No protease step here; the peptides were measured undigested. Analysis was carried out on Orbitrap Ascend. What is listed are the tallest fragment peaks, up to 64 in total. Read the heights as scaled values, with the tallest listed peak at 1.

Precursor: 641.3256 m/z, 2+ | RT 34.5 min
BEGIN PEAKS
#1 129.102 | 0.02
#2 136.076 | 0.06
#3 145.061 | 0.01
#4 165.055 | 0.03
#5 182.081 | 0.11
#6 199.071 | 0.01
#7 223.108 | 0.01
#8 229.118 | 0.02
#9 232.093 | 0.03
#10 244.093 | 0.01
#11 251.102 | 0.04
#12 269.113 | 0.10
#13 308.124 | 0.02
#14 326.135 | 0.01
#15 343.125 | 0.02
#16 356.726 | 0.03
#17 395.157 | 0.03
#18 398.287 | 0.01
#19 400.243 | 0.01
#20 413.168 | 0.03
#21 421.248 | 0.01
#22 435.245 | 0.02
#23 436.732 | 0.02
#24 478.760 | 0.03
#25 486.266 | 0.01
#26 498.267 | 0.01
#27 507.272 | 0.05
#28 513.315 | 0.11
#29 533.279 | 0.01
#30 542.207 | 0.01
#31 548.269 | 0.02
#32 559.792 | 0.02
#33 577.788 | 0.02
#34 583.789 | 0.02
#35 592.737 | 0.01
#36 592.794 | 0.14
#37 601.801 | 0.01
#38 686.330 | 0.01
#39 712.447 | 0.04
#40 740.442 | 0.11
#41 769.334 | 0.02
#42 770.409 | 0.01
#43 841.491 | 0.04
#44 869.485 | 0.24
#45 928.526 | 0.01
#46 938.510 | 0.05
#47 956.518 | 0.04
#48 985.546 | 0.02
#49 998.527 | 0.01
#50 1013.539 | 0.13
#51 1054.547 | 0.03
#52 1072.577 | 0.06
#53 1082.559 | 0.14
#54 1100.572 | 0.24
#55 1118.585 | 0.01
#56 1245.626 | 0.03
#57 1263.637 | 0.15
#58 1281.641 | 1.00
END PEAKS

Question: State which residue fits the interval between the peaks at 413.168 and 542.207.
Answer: Difference 129.039, in line with glutamate (E) (residue mass 129.043).

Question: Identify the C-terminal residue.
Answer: Tyrosine (Y).

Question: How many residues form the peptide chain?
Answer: 11 residues long.

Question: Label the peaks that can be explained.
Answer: 182.081 (y(1)), 269.113 (y(2)), 326.135 (y(3)), 413.168 (y(4)), 542.207 (y(5)), 769.334 (y(7)), 398.287 (b(3)), 513.315 (b(4)), 740.442 (b(6)), 869.485 (b(7)), 435.245 (b(7)++), 956.518 (b(8)), 478.760 (b(8)++), 1013.539 (b(9)), 507.272 (b(9)++), 1100.572 (b(10)), 251.102 (y(2)-H2O), 308.124 (y(3)-H2O), 395.157 (y(4)-H2O), 938.510 (b(8)-H2O), 498.267 (b(9)-H2O++), 1082.559 (b(10)-H2O), 712.447 (a(6)), 841.491 (a(7)), 928.526 (a(8)), 985.546 (a(9)), 1072.577 (a(10)), 1281.641 (p), 145.061 (internal SG), 229.118 (internal LD), 232.093 (internal SGS), 244.093 (internal DQ), 136.076 (immonium Y)

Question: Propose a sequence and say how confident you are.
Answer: RKLDQVESGSY [very strong]

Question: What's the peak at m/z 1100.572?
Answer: It is b(10) at m/z 1100.572: the first 10 residues (RKLDQVESGS), charge 1+.

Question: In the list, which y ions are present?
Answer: y1, y2, y3, y4, y5 and y7.

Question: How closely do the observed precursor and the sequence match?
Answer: That is an error of +0.4 ppm, since the calculated m/z is 641.3253.

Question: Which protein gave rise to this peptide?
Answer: Coiled-coil domain-containing protein 186 (CCDC186, Q7Z3E2), residues 703 to 713.